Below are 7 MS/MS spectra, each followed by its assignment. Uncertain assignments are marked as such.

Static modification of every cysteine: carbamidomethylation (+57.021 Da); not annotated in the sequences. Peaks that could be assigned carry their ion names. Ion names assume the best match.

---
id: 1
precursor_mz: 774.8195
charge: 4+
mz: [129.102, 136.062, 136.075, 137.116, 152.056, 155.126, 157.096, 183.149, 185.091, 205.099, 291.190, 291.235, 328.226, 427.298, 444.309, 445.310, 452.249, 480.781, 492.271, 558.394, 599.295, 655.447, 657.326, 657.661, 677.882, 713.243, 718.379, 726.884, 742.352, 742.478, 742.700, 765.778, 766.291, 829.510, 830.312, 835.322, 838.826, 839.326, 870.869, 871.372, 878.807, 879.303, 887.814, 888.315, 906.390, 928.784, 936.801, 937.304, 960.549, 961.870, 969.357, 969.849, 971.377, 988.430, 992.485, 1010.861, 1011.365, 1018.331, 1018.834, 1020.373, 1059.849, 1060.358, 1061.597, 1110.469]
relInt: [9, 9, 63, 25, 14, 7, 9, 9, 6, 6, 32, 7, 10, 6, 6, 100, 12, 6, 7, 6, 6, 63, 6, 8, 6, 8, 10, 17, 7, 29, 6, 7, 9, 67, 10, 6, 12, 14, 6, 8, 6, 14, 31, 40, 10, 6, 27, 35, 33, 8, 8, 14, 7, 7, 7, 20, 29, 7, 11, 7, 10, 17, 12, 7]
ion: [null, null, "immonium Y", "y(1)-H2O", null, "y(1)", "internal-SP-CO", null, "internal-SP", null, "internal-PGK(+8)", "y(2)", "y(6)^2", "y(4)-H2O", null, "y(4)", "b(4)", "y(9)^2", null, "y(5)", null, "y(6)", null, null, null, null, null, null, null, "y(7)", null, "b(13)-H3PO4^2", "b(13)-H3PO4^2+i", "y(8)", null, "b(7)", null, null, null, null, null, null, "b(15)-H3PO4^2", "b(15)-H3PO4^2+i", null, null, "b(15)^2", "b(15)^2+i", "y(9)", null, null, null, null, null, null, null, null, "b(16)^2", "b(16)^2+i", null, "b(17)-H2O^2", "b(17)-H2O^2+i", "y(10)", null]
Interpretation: GR(+10)LDS(ph)SEMDHS(ph)ENEDYTMSSPLPGK(+8)K(+8)
Certainty: tentative
Also possible: GR(+10)LDSS(ph)EMDHS(ph)ENEDYTMSSPLPGK(+8)K(+8), speculative; GR(+10)LDS(ph)S(ph)EMDHSENEDYTMSSPLPGK(+8)K(+8), speculative
Organism: Homo sapiens

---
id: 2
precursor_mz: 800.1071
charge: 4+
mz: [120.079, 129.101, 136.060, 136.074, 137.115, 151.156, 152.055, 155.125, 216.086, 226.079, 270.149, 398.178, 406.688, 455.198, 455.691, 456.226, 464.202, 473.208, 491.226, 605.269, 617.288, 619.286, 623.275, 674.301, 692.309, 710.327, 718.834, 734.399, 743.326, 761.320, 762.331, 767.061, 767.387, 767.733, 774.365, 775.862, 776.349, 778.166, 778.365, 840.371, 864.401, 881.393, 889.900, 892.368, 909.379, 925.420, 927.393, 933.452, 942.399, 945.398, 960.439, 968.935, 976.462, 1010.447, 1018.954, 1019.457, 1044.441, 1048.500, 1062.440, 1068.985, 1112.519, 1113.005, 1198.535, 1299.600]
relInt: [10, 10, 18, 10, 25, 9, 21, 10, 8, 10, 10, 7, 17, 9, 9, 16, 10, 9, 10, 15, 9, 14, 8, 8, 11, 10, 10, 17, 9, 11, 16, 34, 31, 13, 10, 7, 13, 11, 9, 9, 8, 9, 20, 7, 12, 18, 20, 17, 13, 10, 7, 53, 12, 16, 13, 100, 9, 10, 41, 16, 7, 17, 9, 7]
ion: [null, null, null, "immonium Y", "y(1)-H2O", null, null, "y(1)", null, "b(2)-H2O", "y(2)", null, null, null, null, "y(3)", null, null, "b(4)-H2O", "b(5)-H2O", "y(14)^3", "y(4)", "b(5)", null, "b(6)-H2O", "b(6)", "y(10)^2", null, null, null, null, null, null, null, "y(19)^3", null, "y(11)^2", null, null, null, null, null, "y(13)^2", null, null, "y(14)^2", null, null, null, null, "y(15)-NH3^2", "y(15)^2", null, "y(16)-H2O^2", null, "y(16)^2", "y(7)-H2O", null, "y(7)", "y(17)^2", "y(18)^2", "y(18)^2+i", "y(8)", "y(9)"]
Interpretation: ENK(+8)ENSS(ph)PSVTSANLDHTK(+8)PCWYWDK(+8)
Certainty: good
Also possible: ENK(+8)ENS(ph)SPSVTSANLDHTK(+8)PCWYWDK(+8), speculative; ENK(+8)ENSSPS(ph)VTSANLDHTK(+8)PCWYWDK(+8), speculative
Precursor mass error: -1.0 ppm | Explained intensity: 53% | Organism: Homo sapiens

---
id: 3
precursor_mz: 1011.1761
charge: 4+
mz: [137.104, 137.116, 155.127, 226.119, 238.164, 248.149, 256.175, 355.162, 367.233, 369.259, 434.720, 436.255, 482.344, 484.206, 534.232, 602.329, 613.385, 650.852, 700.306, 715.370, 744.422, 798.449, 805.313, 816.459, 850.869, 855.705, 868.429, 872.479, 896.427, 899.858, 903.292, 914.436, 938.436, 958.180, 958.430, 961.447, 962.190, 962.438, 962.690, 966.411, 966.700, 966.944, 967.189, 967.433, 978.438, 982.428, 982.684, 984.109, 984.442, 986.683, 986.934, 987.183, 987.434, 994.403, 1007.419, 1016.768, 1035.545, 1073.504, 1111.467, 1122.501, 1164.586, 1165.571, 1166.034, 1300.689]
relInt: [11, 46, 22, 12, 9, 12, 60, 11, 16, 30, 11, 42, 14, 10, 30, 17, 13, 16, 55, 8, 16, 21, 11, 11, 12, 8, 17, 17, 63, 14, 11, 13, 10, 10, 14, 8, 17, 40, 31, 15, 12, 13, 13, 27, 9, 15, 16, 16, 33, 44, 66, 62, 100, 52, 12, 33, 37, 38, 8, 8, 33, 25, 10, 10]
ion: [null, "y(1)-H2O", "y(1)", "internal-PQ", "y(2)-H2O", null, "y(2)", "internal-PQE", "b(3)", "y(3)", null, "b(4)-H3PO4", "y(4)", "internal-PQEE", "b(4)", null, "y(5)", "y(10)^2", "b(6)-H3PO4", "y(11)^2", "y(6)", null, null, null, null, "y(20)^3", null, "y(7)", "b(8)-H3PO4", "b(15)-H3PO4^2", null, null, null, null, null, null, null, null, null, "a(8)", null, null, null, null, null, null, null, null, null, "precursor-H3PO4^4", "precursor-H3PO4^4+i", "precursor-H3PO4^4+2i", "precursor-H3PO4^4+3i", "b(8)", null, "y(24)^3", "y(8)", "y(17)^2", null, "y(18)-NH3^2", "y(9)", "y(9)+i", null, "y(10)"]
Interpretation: VTR(+10)S(ph)PS(ph)PVPQEEHS(ph)DPEMTEEEK(+8)EYQMMLLTK(+8)
Certainty: good
Precursor mass error: -0.8 ppm | Explained intensity: 69% | Organism: Homo sapiens

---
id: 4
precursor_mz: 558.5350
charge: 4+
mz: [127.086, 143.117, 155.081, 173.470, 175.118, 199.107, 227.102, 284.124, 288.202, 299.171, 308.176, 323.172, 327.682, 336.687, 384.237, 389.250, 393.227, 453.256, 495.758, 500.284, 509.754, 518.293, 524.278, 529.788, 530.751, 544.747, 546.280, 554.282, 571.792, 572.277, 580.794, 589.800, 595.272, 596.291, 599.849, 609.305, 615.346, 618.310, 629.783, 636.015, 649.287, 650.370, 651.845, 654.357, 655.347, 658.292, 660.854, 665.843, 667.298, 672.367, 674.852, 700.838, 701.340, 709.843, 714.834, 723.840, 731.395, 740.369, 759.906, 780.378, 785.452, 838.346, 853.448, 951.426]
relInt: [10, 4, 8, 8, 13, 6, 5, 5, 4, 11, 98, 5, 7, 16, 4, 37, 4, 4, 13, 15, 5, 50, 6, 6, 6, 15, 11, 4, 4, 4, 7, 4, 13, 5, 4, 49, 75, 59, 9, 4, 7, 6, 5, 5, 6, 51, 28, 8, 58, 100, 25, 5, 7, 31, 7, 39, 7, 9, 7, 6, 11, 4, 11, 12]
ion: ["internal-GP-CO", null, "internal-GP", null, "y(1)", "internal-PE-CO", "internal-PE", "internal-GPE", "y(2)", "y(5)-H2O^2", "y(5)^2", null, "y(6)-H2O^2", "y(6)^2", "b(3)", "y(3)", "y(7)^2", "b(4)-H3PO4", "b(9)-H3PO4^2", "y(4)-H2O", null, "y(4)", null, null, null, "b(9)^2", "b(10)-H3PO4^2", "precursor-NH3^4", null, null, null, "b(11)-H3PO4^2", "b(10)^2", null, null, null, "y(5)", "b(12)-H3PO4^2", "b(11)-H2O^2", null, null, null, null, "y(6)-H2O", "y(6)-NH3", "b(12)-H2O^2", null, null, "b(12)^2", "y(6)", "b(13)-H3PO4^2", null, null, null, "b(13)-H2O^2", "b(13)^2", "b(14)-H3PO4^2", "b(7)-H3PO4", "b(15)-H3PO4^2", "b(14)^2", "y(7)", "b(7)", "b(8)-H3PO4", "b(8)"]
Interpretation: RQVS(ph)ASELHTSGILGPETLR
Certainty: fair
Also possible: RQVSAS(ph)ELHTSGILGPETLR, speculative
Organism: Homo sapiens

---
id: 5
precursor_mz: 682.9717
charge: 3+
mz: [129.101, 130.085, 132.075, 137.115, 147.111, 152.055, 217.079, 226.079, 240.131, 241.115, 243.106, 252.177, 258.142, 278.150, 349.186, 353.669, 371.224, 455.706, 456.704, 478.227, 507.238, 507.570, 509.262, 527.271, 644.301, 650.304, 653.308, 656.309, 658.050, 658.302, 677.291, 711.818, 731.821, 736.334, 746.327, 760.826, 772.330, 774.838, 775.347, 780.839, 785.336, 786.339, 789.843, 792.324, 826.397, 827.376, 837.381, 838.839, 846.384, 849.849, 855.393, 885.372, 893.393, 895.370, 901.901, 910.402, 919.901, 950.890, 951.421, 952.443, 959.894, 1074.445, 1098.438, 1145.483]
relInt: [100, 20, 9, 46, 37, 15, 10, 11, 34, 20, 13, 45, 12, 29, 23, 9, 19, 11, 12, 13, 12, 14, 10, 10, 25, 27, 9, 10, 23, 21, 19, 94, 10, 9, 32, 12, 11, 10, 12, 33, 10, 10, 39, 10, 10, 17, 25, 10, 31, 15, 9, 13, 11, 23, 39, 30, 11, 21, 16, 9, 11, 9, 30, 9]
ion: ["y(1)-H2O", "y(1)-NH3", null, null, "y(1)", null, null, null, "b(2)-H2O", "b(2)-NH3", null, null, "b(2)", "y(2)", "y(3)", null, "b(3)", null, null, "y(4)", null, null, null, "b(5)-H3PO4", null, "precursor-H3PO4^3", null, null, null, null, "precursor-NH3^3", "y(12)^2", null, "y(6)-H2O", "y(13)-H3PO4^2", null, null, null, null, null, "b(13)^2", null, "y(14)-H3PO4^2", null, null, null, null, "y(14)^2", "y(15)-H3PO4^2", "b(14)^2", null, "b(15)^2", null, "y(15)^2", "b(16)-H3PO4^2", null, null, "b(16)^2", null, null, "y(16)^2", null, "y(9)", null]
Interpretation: KEISS(ph)PARPCSFEEAMK
Certainty: good
Precursor mass error: -0.9 ppm | Explained intensity: 56% | Organism: Homo sapiens

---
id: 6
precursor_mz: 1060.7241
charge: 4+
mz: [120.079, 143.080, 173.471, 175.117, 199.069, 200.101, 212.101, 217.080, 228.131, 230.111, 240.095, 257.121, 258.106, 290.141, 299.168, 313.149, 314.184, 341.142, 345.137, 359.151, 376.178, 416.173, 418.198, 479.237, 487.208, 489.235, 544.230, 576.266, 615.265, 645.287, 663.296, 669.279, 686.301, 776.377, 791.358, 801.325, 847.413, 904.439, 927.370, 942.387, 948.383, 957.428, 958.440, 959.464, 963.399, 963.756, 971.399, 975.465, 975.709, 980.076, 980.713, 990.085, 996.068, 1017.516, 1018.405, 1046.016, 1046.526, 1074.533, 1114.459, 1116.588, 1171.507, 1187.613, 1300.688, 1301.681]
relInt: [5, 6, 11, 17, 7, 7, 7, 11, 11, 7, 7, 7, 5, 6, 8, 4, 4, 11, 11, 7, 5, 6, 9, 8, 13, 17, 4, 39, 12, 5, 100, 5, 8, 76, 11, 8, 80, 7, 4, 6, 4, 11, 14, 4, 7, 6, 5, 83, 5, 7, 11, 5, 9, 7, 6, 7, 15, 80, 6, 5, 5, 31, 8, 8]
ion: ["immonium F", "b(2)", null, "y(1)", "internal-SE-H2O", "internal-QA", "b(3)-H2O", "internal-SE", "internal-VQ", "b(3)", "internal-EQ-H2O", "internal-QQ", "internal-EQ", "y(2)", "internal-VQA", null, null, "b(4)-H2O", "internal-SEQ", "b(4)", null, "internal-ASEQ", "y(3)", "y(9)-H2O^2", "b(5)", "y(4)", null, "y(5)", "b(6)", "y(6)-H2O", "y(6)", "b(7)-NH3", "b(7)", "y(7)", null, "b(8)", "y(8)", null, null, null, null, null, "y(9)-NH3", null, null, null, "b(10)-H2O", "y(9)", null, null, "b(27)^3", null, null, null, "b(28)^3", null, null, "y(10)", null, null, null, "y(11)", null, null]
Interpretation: AASEQQADTSGGDS(ph)PKDES(ph)KPPFSYAQLIVQAISSAQDR
Certainty: speculative
Also possible: AASEQQADTS(ph)GGDS(ph)PKDESKPPFSYAQLIVQAISSAQDR, speculative; AASEQQADTSGGDS(ph)PKDESKPPFS(ph)YAQLIVQAISSAQDR, speculative; AASEQQADT(ph)SGGDS(ph)PKDESKPPFSYAQLIVQAISSAQDR, speculative
Organism: Homo sapiens

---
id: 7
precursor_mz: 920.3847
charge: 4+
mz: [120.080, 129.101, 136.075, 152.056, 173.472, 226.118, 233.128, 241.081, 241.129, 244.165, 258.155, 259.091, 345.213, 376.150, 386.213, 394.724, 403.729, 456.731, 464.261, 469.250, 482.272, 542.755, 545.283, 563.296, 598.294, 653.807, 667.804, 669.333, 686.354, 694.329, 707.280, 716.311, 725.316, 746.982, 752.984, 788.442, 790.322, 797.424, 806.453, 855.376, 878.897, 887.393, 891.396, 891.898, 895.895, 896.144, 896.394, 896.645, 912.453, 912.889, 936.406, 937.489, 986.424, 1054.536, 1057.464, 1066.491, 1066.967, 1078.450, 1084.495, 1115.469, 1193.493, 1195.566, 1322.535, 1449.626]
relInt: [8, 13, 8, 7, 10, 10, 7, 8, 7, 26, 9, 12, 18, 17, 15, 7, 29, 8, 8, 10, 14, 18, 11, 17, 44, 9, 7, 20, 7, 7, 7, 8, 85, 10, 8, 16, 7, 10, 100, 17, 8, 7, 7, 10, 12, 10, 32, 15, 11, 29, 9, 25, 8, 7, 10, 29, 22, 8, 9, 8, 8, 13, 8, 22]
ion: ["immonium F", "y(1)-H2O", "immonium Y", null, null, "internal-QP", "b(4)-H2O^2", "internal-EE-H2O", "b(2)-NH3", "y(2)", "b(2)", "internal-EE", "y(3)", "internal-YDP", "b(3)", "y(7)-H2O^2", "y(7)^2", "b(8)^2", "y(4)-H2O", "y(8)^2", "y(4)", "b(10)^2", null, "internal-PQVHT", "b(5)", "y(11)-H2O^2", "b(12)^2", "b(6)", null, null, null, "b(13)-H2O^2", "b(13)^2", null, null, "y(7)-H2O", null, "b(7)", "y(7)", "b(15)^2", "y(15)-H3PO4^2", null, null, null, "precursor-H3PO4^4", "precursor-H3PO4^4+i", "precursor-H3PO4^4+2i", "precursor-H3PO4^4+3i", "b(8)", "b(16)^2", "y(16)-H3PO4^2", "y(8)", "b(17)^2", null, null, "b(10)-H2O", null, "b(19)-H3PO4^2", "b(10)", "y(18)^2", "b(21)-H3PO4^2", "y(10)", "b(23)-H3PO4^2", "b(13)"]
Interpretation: TRQPDAKDGDSYDPYDFS(ph)DTEEEMPQVHTPK
Certainty: good
Also possible: TRQPDAKDGDSYDPYDFSDT(ph)EEEMPQVHTPK, speculative
Precursor mass error: -1.2 ppm | Explained intensity: 86% | Organism: Homo sapiens

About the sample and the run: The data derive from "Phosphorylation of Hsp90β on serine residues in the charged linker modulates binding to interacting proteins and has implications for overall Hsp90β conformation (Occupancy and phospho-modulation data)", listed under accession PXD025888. Organism: Homo sapiens. The data come from Orbitrap Fusion.